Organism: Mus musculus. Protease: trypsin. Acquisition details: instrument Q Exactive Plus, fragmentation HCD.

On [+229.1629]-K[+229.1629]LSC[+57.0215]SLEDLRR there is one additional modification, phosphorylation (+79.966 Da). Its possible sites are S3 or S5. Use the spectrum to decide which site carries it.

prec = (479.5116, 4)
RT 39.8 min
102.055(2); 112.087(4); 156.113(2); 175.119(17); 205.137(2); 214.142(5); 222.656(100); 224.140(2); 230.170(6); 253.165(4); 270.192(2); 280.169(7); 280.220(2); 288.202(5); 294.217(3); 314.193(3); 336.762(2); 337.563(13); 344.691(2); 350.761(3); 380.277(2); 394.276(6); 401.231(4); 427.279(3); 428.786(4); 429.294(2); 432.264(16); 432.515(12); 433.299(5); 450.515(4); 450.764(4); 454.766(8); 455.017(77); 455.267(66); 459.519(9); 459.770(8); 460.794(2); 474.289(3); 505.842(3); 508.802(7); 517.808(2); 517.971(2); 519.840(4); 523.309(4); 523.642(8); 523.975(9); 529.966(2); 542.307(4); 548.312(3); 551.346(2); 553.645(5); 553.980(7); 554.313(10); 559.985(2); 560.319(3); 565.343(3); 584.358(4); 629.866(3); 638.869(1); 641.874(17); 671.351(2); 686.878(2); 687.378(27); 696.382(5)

ion(s): b3++ at 394.276 and b4++ at 474.289 | fits: S5 | does not fit: S3. So it is S5: [+229.1629]-K[+229.1629]LSC[+57.0215]S[+79.9663]LEDLRR.

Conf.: 95%
Explained peaks:
m/z 222.66: y3++
m/z 455.02: precursor-H3PO4++++
m/z 455.27: precursor-H3PO4++++ M+1
m/z 687.38: b8-H3PO4++
m/z 175.12: y1
m/z 280.17: y4++
m/z 508.80: b5-H3PO4++
m/z 394.28: b3++
m/z 230.17: cleaved tag
m/z 214.14: y3-NH3++
m/z 401.23: y6++
m/z 542.31: y4-NH3
m/z 112.09: Imm-R-NH3
m/z 565.34: b6-H3PO4++
m/z 294.22: b1++
m/z 427.28: y3-NH3
m/z 314.19: y2-NH3
m/z 629.87: b7-H3PO4++
m/z 350.76: b2++
m/z 474.29: b4++
m/z 671.35: y5-NH3
m/z 270.19: int LR
m/z 102.06: Imm-E
m/z 344.69: y5++